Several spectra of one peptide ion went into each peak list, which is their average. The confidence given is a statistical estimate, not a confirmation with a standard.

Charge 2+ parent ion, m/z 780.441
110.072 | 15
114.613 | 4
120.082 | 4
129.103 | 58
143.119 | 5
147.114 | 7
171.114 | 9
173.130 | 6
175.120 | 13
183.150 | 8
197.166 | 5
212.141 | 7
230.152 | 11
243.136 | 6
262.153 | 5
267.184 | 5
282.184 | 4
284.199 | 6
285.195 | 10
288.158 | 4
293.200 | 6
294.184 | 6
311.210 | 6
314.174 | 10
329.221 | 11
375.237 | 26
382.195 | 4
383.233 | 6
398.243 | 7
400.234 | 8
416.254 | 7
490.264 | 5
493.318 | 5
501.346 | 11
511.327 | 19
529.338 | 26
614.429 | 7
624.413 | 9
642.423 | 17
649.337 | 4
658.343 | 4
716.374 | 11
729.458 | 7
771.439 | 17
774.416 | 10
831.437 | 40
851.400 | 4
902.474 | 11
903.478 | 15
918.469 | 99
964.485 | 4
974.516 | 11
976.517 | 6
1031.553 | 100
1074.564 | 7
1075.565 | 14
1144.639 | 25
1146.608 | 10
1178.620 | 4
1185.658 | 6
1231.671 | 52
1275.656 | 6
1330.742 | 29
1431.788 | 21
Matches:
1) KTVSIISGGNIDLSR, 0.99
Formula: C66H118N20O23 | Bond coverage: 12 of 14 | Species: Escherichia coli
Assignments: y1 175.12, b2-H2O 212.14, b2 230.15, y2 262.15, int TVS 288.16, b3-H2O 311.21, b3 329.22, y3 375.24, b4-H2O 398.24, b4 416.25, y4 490.26, a5 501.35, b5-H2O 511.33, b5 529.34, a6 614.43, b6-H2O 624.41, b6 642.42, b7 729.46, parent-H2O 2+ 771.44, y7 774.42, y8 831.44, y9 918.47, y10 1031.55, y11 1144.64, b12 1185.66, y12 1231.67, y13 1330.74, y14 1431.79

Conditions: Derived from Escherichia coli. Dissociation method: HCD.